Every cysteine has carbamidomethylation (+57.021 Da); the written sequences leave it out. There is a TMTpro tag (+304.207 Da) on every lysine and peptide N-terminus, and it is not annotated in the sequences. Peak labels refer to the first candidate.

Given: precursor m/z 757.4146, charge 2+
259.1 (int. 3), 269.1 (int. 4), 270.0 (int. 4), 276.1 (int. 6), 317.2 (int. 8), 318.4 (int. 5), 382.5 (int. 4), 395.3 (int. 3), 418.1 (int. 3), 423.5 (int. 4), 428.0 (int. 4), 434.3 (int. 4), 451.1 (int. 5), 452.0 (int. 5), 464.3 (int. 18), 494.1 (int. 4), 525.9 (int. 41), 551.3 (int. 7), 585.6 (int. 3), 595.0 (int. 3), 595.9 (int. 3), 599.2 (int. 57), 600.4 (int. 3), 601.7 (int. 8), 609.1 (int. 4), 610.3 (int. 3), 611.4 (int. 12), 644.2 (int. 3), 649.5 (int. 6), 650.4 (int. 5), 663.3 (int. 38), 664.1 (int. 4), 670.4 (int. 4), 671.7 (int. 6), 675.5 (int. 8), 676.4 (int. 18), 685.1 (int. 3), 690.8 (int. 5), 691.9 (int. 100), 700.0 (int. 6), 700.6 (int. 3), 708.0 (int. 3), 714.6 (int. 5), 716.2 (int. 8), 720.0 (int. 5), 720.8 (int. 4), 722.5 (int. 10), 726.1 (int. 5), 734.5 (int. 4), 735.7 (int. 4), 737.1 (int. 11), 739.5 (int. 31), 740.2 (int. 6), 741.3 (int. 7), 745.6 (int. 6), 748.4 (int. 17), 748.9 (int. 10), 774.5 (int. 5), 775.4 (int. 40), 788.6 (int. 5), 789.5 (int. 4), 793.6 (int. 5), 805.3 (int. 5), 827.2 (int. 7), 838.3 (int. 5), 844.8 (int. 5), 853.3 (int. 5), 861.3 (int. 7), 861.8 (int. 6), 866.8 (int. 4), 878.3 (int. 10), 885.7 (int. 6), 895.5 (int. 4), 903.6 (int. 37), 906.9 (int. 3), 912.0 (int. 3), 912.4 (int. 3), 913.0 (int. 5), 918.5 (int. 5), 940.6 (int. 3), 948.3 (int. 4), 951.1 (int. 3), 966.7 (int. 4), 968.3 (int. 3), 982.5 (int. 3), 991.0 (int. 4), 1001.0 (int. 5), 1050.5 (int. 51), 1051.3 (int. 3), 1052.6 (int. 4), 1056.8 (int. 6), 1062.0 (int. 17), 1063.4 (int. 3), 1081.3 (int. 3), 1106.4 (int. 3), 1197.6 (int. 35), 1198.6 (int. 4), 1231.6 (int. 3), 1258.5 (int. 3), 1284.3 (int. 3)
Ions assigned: 317.2 y3 +QGL | 464.3 y4 +F | 611.4 y5 +F | 739.5 y6 +Q | 434.3 b1 +E | 676.4 b3 +EI | 775.4 b4 +V | 903.6 b5 +Q | 1050.5 b6 +F | 1197.6 b7 +F | 722.5 y6-NH3 | 748.4 parent-H2O(2+) | 1051.3 b6 iso1 | 1198.6 b7 iso1
Match: EEIVQFFQGL (favoured) / EEIVQFFQGI (outside chance)
These differ only by I and L, which have the same mass.
Precursor neutral mass: 1512.815 Da

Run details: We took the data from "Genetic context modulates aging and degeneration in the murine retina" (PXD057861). The sample was prepared from Mus musculus. Proteomics part of a multi-omics study of retinal aging across nine genetically diverse mouse strains (C57BL/6J, 129S1/SvImJ, NZO/HlLtJ, WSB/EiJ, CAST/EiJ, PWK/PhJ, NOD/ShiLtJ, A/J, BALB/cJ) at 4, 12 and 18+ months in both sexes. Retinal samples were randomized into TMTpro 16-plex multiplexes with a pooled carrier channel, so each run mixes strains and ages. Enzyme: trypsin. Spectra were recorded on Orbitrap Eclipse using CID fragmentation. Fragment masses are of low resolution, good to about 0.5 m/z.